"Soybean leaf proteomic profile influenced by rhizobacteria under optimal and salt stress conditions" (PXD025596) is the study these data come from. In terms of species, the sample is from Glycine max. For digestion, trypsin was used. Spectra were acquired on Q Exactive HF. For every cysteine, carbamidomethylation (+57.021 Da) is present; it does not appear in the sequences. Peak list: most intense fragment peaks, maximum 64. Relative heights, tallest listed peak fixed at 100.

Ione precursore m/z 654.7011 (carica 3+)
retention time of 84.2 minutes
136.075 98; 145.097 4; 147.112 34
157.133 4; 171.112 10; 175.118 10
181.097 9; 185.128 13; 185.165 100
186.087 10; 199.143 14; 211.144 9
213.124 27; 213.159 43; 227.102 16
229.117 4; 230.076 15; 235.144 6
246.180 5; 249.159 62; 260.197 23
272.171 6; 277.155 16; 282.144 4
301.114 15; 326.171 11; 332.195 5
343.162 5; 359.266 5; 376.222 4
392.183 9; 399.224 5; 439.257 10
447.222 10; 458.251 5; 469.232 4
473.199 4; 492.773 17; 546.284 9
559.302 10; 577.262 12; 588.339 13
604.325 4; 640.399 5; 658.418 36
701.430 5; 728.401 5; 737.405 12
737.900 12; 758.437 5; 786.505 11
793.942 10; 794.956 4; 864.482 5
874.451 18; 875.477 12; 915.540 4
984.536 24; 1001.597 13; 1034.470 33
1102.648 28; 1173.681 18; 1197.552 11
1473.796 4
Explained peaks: 136.075 immonium Y; 147.112 y1; 185.165 a2; 186.087 int. NA; 213.159 b2; 229.117 int. LD; 230.076 int. DN; 249.159 int. YL-CO; 260.197 y2; 277.155 int. YL; 301.114 int. DNA; 343.162 int. LDN; 359.266 y3; 376.222 b3; 392.183 int. YLD; 399.224 int. PTTV; 604.325 b5; 640.399 y6-H2O; 658.418 y6; 728.401 y14-H2O^2+; 737.405 y14^2+; 737.900 y14^2+ 13C; 786.505 y7; 793.942 y15^2+; 875.477 y16^2+; 1001.597 y9; 1102.648 y10; 1173.681 y11; 1473.796 y14
Call: LVYLDNAATSQKPTTVLK [0.99]
Modified residues: none
Calculated mass: 1961.0833 Da
Error: -1.0 ppm
Intensity explained: 64%
Cleavages seen: 12 of 17
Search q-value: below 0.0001